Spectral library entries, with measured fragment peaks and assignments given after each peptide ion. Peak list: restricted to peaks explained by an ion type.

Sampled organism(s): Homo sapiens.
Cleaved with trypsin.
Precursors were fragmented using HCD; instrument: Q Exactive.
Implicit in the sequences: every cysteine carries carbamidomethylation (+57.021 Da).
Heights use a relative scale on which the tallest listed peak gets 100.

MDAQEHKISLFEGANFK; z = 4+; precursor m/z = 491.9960
129.07(4) = int GA
129.10(22) = y(1)-H2O
130.09(10) = y(1)-NH3
147.11(18) = y(1)
159.08(18) = int DA-CO
173.13(13) = int IS-CO
186.09(7) = int AN
187.07(13) = int DA
200.10(5) = int AQ
201.12(10) = int IS
219.08(13) = a(2)
243.11(17) = int GAN
247.08(24) = b(2)
249.10(4) = int EH-H2O
249.12(10) = int FE-CO
258.11(5) = int QE
266.16(5) = int HK
267.11(6) = int EH
277.12(8) = int FE
294.18(35) = y(2)
315.13(5) = int DAQ
318.11(4) = b(3)
390.18(6) = int GANF
391.20(13) = y(3)-NH3
408.23(20) = y(3)
462.24(5) = y(4)-NH3
466.21(3) = int AQEH
479.26(14) = y(4)
506.75(4) = y(9)(2+)
536.28(100) = y(5)
563.30(8) = y(10)(2+)
647.32(29) = y(6)-H2O
665.33(56) = y(6)
712.27(3) = b(6)
812.39(18) = y(7)
840.36(3) = b(7)
1012.51(5) = y(9)
Confidence: 0.99

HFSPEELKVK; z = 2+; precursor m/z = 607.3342
129.10(59) = y(1)-H2O
130.09(11) = y(1)-NH3
147.11(19) = y(1)
185.09(2) = int SP
199.11(1) = int PE-CO
227.10(6) = int PE
228.17(4) = y(2)-H2O
235.11(2) = int FS
242.19(6) = int LK
246.18(21) = y(2)
257.14(79) = a(2)
285.14(100) = b(2)
296.13(1) = int SPE-H2O
314.14(4) = int SPE
354.16(5) = b(3)-H2O
356.15(16) = int PEE
356.27(2) = y(3)-H2O
371.23(1) = int ELK
372.17(19) = b(3)
374.28(12) = y(3)
421.75(3) = y(7)(2+)
443.18(15) = int SPEE
469.23(13) = int PEEL
487.36(11) = y(4)
525.28(5) = b(9)-H2O(2+)
534.28(10) = b(9)(2+)
597.33(9) = int PEELK
616.41(6) = y(5)
696.39(7) = int PEELKV
709.30(3) = b(6)-H2O
727.31(18) = b(6)
745.45(1) = y(6)
822.38(7) = b(7)-H2O
840.39(25) = b(7)
842.50(24) = y(7)
911.52(4) = y(8)-H2O
912.50(7) = y(8)-NH3
929.53(58) = y(8)
968.48(10) = b(8)
1058.60(2) = y(9)-H2O
1067.56(1) = b(9)
1076.60(26) = y(9)
Confidence: 0.99